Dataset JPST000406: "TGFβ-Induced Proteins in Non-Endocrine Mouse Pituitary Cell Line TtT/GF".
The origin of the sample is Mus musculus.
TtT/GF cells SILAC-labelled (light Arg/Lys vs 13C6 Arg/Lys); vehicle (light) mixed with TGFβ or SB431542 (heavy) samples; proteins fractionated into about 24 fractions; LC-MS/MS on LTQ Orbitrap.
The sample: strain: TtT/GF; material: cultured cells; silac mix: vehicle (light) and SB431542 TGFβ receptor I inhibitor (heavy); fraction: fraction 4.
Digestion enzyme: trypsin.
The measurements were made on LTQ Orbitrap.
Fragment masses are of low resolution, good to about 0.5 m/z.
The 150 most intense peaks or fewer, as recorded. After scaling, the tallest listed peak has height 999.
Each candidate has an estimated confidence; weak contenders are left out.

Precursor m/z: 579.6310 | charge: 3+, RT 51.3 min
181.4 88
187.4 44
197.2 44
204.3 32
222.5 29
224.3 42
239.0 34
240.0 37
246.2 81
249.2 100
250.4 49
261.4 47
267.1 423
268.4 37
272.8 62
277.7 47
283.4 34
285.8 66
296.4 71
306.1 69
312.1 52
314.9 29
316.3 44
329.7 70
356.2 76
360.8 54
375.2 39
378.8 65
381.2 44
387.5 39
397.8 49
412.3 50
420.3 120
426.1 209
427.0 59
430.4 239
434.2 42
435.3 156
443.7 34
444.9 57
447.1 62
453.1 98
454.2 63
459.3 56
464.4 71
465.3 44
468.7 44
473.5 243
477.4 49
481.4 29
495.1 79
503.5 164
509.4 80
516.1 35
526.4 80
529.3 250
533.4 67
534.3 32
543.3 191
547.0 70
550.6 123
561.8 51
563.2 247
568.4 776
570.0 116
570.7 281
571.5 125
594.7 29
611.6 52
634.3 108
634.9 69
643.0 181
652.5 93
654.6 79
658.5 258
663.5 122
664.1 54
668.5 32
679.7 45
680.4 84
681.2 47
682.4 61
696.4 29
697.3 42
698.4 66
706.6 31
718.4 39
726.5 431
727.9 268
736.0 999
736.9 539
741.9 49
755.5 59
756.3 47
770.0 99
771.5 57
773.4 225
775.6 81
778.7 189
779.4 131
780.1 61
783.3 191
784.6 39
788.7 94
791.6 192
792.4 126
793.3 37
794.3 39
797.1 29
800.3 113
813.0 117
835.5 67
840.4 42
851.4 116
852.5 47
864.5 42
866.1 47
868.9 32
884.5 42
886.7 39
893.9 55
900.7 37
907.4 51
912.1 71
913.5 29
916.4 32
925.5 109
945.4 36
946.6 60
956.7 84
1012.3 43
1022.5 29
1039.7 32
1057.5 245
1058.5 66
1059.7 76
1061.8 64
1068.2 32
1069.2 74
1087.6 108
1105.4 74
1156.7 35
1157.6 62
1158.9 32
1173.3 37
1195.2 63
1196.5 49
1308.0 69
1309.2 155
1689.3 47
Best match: HEWQVNGLDDIK(+6)DR(+6) 0.99
Monoisotopic mass: 1735.8681 Da; Explained intensity: 33%; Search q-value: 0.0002; Protein: Cofilin-2 (Cfl2, P45591); Protein positions: 133-146; Measured neutral mass: 1735.871 Da; Order taken from the database: K12-D13
Peak identities: y12^2 (736.0), b2 (267.1), y5 (658.5), y9^2 (529.3), b4-H2O (563.2), y9 (1057.5), y3 (430.4), y6 (773.4), b7^2 (426.1), y13-H2O^2 (791.6), y4 (543.3), b13^2 (778.7), y11^2 (643.0), b7 (851.4), y10-H2O^2 (570.0), y13^2 (800.3), y8-H2O (925.5), b13-H2O^2 (770.0), b3 (453.1), b5 (680.4), y4-NH3 (526.4), y9 iso1 (1058.5), b5 iso1 (681.2), b7 iso1 (852.5), b6 (794.3), y10 (1156.7)